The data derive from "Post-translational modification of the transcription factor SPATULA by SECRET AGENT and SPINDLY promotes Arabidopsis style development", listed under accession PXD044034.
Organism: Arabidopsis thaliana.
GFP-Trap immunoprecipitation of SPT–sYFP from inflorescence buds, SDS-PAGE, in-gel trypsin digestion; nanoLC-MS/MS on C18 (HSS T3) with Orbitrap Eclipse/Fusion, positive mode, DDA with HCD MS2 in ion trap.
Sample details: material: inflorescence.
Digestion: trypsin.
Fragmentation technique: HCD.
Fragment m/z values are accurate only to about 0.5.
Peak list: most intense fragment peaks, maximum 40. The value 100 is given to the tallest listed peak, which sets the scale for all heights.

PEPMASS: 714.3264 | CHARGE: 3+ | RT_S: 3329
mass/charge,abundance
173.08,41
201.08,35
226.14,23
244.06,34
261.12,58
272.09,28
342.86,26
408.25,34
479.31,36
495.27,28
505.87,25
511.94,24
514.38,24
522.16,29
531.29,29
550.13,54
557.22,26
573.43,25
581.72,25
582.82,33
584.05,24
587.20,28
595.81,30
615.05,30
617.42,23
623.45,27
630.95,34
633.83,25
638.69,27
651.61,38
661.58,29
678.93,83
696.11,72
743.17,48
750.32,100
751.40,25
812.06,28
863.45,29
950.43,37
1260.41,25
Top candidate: NKHMN[Deamidated]ADTDYSIAEAAFNK
Reliability: weak, 50%
Runners-up: N[Deamidated]KHMNADTDYSIAEAAFNK [weak, 40%]
Same sequence; the site is what is uncertain.
From protein: Maltose/maltodextrin-binding periplasmic protein (malE, P0AEX9)
Annotation under the best match: 750.32 (y7) | 696.11 (b12(2+)) | 261.12 (y2) | 550.13 (y5) | 950.43 (y9) | 479.31 (y4) | 408.25 (y3) | 630.95 (b11-H2O(2+)) | 615.05 (y11(2+)) | 531.29 (b14(3+)) | 863.45 (y8) | 812.06 (b7) | 587.20 (b10-H2O(2+)) | 557.22 (y10(2+)) | 505.87 (b9-H2O(2+)) | 633.83 (y17(3+)) | 751.40 (y7 isotope) | 1260.41 (b11-H2O) | 226.14 (b2-NH3)